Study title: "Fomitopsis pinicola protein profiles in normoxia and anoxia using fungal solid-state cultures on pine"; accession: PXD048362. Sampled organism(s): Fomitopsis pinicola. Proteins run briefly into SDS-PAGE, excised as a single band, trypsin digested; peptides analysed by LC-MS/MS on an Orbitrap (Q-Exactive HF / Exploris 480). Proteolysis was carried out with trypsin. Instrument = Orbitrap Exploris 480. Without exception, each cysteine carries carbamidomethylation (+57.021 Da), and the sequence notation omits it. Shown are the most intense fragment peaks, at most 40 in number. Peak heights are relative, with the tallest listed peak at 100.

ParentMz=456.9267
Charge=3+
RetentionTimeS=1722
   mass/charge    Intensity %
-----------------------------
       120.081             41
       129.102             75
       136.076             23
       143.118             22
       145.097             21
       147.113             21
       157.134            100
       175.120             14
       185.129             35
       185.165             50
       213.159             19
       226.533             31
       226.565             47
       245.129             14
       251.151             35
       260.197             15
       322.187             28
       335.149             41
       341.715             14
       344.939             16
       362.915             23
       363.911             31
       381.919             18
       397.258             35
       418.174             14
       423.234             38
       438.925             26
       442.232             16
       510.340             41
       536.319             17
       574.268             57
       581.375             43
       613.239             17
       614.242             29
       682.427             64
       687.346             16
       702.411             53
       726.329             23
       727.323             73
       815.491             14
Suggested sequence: CKEVGITALHIK, 99%
PTMs: only the fixed ones
Elemental formula: C60H105N17O17S
Theoretical neutral mass: 1367.7595 Da
Error: -0.9 ppm
Explained intensity: 35%
Bonds covered: 8 of 11
From protein: 40S ribosomal protein S14 (FOMPIDRAFT_1021662, S8EPB6)
Protein positions: 85-96
Order not fixed by the main ion series: C1-E3, V4-G5
Peak identities: [(129.102, "y1-H2O"), (682.427, "y6"), (574.268, "b5"), (581.375, "y5"), (510.340, "y4"), (423.234, "internal TALH"), (397.258, "y3"), (322.187, "internal ALH"), (147.113, "y1"), (687.346, "b6"), (260.197, "y2"), (418.174, "b3"), (341.715, "y6^2+")]